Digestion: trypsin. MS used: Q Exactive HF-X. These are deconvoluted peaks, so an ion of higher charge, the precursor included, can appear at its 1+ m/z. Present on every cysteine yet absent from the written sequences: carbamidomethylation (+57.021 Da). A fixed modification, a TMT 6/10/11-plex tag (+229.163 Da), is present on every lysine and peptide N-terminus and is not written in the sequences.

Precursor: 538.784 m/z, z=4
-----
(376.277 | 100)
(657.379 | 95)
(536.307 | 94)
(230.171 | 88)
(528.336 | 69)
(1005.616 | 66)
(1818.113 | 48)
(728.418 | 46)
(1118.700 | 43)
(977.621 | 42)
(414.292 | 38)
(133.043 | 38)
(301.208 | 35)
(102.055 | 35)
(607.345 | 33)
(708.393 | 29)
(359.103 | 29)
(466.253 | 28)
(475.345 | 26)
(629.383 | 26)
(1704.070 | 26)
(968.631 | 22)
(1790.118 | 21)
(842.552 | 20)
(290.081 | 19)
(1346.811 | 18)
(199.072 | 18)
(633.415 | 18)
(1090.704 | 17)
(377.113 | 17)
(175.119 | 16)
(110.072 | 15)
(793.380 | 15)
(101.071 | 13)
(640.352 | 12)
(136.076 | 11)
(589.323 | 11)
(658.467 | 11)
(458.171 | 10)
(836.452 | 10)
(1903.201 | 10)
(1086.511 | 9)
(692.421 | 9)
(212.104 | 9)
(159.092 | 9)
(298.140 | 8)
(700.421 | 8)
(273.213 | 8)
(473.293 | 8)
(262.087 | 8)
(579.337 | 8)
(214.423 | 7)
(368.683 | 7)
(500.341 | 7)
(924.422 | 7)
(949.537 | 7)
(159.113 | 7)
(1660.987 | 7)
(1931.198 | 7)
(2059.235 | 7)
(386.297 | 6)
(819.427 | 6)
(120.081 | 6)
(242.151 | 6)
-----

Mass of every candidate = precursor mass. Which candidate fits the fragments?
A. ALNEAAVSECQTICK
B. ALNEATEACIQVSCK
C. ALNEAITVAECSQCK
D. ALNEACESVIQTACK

Candidate D.

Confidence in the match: confident
Labelled peaks:
imm. Q 101.071
imm. E 102.055
imm. C(cam) 133.043
tag ion 230.171
int IQ 242.151
int CE-CO 262.087
a1 273.213
int CE 290.081
b1 301.208
int CES-H2O 359.103
y1 376.277
int CES 377.113
a2 386.297
b2 414.292
a3 500.341
b3 528.336
y2 536.307
y3 607.345
a4 629.383
b4-NH3 640.352
b4 657.379
a5 700.421
y4 708.393
b5 728.418
y5-NH3 819.427
y5 836.452
y6 949.537
b8-H2O 1086.511